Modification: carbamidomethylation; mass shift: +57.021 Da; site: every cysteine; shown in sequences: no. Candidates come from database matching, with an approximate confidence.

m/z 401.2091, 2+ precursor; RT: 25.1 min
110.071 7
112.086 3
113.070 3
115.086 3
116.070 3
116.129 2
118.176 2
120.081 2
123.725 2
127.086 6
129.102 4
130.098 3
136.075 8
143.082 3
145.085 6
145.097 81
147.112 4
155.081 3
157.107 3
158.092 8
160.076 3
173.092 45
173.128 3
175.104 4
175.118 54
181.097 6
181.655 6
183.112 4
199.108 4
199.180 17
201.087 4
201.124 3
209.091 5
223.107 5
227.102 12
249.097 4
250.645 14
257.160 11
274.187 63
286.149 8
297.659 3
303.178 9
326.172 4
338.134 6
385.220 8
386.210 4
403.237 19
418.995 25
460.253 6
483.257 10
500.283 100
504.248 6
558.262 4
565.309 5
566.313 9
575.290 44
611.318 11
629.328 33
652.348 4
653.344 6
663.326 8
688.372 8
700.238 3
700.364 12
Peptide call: TAEPEVR (0.99)
Modified residues: none; Theoretical neutral mass: 800.4028 Da; Mass error: +1.0 ppm; Matched intensity: 66%; Bonds covered: 6 of 6; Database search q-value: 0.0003; Protein: ESX-1 secretion system protein EccCb1 (eccCb1, P9WNB1); Location: 2-8; Organism: Mycobacterium tuberculosis; Neutral mass: 800.404 Da; Residues whose order the peaks leave open: none
Fragment matches:
y4 500.28
a2 145.10
y2 274.19
y1 175.12
b2 173.09
y5 629.33
y3 403.24
y4^2+ 250.65
int EP 227.10
y6 700.36
y5-H2O 611.32
y2-NH3 257.16
y4-NH3 483.26
y3-H2O 385.22
y1-NH3 158.09
int EP-H2O 209.09
y3-NH3 386.21
int EP-CO 199.11
int AE 201.09
int PEV 326.17
y1-H2O 157.11
b2-H2O 155.08
Imm-R-NH3 112.09

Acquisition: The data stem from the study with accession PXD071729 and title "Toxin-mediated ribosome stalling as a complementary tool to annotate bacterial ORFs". The sample material stems from Mycobacterium tuberculosis H37Rv. Digested with trypsin. Note that the instrument was Orbitrap Eclipse.